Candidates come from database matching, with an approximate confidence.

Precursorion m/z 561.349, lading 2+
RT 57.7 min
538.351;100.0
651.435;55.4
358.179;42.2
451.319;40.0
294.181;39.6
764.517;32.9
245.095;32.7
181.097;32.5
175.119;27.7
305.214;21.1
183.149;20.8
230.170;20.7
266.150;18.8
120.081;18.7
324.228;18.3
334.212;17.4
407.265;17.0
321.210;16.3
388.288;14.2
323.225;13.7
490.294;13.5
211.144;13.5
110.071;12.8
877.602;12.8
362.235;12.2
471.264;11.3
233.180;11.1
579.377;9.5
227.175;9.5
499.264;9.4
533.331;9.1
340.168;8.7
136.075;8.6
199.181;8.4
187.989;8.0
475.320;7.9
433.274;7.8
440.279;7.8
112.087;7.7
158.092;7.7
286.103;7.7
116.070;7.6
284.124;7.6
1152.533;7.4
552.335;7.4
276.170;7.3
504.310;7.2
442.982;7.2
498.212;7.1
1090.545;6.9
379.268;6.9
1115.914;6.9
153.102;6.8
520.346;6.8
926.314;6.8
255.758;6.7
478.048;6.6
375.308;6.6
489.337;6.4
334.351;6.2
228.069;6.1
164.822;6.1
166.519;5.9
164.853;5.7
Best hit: M[Oxidation]PILISK[TMTpro], 85% / MP[Oxidation]ILISK[TMTpro], 15%
Positional isomers that this scan does not fully resolve.
Formula: C45[13C]7H93N9[15N]2O13S; Calculated monoisotopic mass: 1120.6851 Da; Bond coverage: 5 of 6; Precursor neutral mass: 1120.683 Da
Ions assigned, assuming the first: 181.097 [b2-CH4SO], 245.095 [b2], 294.181 [b3-CH4SO], 305.214 [intact tag], 324.228 [int(PIL)], 340.168 [b3-H2O], 358.179 [b3], 407.265 [b4-CH4SO], 451.319 [y1], 471.264 [b4], 520.346 [y2-H2O], 538.351 [y2], 651.435 [y3], 764.517 [y4], 877.602 [y5]

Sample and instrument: Sample organism: Homo sapiens. The digest was prepared with trypsin. The peptide ions were fragmented by HCD; the mass spectrometer was Orbitrap Exploris 480.